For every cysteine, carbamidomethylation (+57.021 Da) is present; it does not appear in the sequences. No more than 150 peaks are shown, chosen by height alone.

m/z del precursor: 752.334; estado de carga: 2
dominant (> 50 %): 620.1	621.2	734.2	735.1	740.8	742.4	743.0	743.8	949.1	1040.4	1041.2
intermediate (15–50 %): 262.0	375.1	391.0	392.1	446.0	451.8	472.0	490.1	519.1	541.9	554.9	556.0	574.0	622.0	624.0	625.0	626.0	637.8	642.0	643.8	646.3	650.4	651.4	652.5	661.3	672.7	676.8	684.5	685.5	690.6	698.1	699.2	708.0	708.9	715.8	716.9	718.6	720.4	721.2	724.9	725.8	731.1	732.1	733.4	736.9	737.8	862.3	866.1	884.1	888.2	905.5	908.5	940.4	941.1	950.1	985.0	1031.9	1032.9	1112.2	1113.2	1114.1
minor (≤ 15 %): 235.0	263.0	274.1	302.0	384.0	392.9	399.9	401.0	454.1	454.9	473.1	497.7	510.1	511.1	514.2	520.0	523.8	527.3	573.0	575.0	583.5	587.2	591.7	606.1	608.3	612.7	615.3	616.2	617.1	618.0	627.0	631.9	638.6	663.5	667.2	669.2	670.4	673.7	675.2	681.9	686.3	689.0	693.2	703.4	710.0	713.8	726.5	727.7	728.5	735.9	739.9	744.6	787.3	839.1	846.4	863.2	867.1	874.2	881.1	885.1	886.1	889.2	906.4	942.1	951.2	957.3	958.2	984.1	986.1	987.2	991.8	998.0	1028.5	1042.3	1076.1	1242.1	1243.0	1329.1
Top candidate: DFEYSLETQESR (99%)
Calculated mass: 1502.6525 Da
Explained intensity: 19%
Bonds covered: 7 of 11
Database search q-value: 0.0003
Stretches of unproven order: D1-E3, L6-E7, S11-R12
Peak annotations: y5+ (620.1), y8+ (949.1), p-H2O++ (743.0), y9+ (1112.2), y8+ isotope (950.1), y3+ (391.0), b4+ (554.9), y7+ (862.3), b7+ (884.1), b5-H2O+ (624.0), b5+ (642.0), y4+ (519.1), b7-H2O+ (866.1), y2+ (262.0), b10+ (1242.1), y7+ isotope (863.2), a2+ (235.0), b7+ isotope (885.1), y4+ isotope (520.0), b10+ isotope (1243.0), b7-H2O+ isotope (867.1)

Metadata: The digesting enzyme was trypsin. Fragmentation used: CID. Fragments were measured at unit resolution, so match them within 0.5 m/z.